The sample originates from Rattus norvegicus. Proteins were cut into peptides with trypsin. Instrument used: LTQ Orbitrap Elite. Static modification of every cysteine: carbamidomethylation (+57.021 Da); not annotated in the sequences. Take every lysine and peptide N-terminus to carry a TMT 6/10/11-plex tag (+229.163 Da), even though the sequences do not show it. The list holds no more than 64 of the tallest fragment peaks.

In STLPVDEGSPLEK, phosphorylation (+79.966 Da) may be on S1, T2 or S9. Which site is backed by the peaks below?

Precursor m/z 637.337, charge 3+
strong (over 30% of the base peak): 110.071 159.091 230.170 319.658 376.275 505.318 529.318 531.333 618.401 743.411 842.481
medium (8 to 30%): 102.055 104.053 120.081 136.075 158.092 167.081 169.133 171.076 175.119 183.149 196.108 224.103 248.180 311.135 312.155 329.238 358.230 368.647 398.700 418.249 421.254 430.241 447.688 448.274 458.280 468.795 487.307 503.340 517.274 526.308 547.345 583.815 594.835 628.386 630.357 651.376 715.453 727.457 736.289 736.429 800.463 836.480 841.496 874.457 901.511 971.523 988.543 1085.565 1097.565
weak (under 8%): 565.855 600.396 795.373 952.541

b2 at 418.249, b3 at 531.333 and b4 at 628.386 can be explained by S9 but not by T2. The assignment to S9 agrees with b2 at 418.249, b3 at 531.333 and b4 at 628.386, while the assignment to S1 does not. The modification sits at S9, so the peptide is STLPVDEGS[+79.9663]PLEK.

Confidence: very high
Assignments: imm(E) at 102.055, cleaved tag at 230.170, int. PVD at 312.155, y4^2+ at 358.230, y1 at 376.275, b2 at 418.249, y6-H3PO4^2+ at 421.254, y2-H2O at 487.307, a3 at 503.340, y2 at 505.318, b3 at 531.333, y3-H2O at 600.396, y3 at 618.401, b4 at 628.386, y4 at 715.453, b5 at 727.457, y6-H3PO4 at 841.496, b6 at 842.481, b7 at 971.523, y8-H3PO4 at 1085.565, b9-H3PO4 at 1097.565